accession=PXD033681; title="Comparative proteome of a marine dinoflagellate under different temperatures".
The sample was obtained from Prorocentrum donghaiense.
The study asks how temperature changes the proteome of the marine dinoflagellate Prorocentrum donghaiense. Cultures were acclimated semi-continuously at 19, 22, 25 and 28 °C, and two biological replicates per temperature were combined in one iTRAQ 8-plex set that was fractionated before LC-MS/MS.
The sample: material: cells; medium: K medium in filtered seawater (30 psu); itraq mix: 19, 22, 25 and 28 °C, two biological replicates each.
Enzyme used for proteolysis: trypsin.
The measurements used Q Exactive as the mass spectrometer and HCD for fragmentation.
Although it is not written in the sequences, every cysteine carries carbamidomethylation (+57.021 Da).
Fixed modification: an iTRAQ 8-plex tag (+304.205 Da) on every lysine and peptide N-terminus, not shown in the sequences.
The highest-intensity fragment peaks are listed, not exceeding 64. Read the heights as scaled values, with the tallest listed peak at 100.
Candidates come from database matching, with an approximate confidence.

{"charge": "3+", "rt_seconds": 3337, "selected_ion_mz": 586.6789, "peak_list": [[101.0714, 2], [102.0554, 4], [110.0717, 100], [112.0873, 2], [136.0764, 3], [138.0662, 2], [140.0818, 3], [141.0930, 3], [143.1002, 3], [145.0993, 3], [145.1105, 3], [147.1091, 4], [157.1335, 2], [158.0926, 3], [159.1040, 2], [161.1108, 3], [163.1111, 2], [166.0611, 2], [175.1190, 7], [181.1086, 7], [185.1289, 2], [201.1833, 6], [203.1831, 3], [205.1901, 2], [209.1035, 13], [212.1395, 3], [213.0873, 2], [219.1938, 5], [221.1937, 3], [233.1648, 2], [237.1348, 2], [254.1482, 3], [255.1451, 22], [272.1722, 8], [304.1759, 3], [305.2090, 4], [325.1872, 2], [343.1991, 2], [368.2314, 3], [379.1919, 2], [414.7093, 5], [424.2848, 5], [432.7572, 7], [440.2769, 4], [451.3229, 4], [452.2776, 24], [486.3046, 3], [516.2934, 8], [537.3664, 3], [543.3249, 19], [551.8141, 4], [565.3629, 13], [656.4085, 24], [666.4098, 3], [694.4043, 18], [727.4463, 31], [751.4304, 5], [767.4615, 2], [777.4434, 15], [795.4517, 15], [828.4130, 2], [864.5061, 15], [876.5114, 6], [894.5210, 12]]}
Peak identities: y1 175.1190, y2 272.1722, y4 486.3046, y5 543.3249, y6 656.4085, y7 727.4463, y8 864.5061, y8²⁺ 432.7572, b1 452.2776, b2 565.3629, b3 694.4043, b4 795.4517, b5 894.5210, b6²⁺ 516.2934, b7²⁺ 551.8141, y1-NH3 158.0926, y2-NH3 255.1451, y3-NH3 368.2314, b4-H2O 777.4434, b5-H2O 876.5114, a1 424.2848, a2 537.3664, a3 666.4098, a4 767.4615, int AI-CO 157.1335, int HA-CO 181.1086, int AI 185.1289, int HA 209.1035, int VH 237.1348, int AIGT 343.1991, imm. E 102.0554, imm. H 110.0717, imm. R-NH3 112.0873
Peptide: FLETVHAIGTLPR
Match probability: 99%
Alternative assignments: none
Chemical formula: C74[13C]7H132N21[15N]O21 | Monoisotopic mass: 1757.0143 Da | Explained intensity: 81% | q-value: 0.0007 | Measured neutral mass: 1757.015 Da